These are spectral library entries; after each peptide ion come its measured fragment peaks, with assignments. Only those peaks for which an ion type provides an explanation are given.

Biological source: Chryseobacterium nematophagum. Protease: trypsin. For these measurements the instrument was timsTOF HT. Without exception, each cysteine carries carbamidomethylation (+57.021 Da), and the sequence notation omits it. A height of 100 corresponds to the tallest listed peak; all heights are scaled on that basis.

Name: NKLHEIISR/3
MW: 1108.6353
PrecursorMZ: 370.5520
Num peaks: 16
262.150 17 y2
338.223 7 b3-H2O
358.204 9 y3-NH3
368.707 5 y6-H2O++
375.234 50 y3
377.715 15 y6++
380.190 14 int LHE
471.297 4 y4-NH3
488.321 67 y4
493.289 35 b4
498.302 8 y8++
599.351 18 y5-H2O
617.363 100 y5
737.385 10 y6-NH3
754.415 65 y6
867.503 22 y7
Confidence in the match: almost certain, 99%

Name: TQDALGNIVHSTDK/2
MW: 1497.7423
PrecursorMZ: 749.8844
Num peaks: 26
230.113 1 b2
328.117 1 b3-NH3
345.141 7 b3
416.180 7 b4
450.219 6 y4
501.268 2 a5
511.255 1 b5-H2O
529.263 3 b5
569.265 1 b6-NH3
587.279 14 y5
635.331 2 y12++
683.297 1 b7-NH3
686.349 8 y6
690.850 1 y13-NH3++
699.356 2 y13++
700.327 2 b7
799.430 3 y7
813.405 2 b8
912.475 4 b9
952.486 2 y9-H2O
970.495 22 y9
1049.545 3 b10
1083.579 9 y10
1154.621 6 y11
1269.644 11 y12
1498.753 100 precursor
Confidence in the match: almost certain, 99%

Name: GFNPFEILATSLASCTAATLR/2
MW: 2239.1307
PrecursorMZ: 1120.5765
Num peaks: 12
389.252 13 y3
531.322 8 y5
692.312 23 b6
805.400 25 b7
879.435 17 y8
950.481 10 y9
1018.524 10 y19++
1063.548 25 y10
1090.573 13 b10
1132.592 8 y11-H2O
1322.681 11 y13
2240.154 100 precursor
Confidence in the match: almost certain, 99%

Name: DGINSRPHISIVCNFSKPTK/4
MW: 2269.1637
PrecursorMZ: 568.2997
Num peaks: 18
345.213 55 y3
430.707 15 b8-NH3++
560.342 54 y5
595.827 43 b11++
640.836 34 y11++
707.407 42 y6
821.458 32 y7
877.429 41 b8
972.497 14 b9-H2O
981.477 15 y8
1059.541 54 b10-H2O
1077.536 88 b10
1172.620 55 b11-H2O
1261.704 38 a12
1280.668 57 y11
1289.711 46 b12
1985.049 100 y17
2098.129 25 y18
Confidence in the match: almost certain, 99%

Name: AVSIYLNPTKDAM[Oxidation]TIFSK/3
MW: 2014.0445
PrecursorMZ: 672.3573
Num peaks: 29
364.187 5 y3-NH3
381.212 3 y3
391.199 2 int YLN
477.270 3 y4-NH3
516.282 2 b5-H2O
534.295 3 b5
535.298 3 b10-H2O++
595.355 2 y5
628.338 3 b12-H2O++
652.846 3 y12-CH4SO++
675.843 4 y12-H2O++
684.845 15 y12++
741.387 19 y13++
841.459 2 b8-NH3
928.438 6 y8
972.515 2 y17++
1056.546 2 y9
1190.646 3 y11-CH4SO
1236.620 4 y11-H2O
1254.642 39 y11
1350.676 8 y12-H2O
1368.682 31 y12
1417.768 2 y13-CH4SO
1580.834 14 y14-CH4SO
1626.812 4 y14-H2O
1644.827 60 y14
1757.919 21 y15
1780.957 13 y16-CH4SO
1844.950 100 y16
Confidence in the match: almost certain, 99%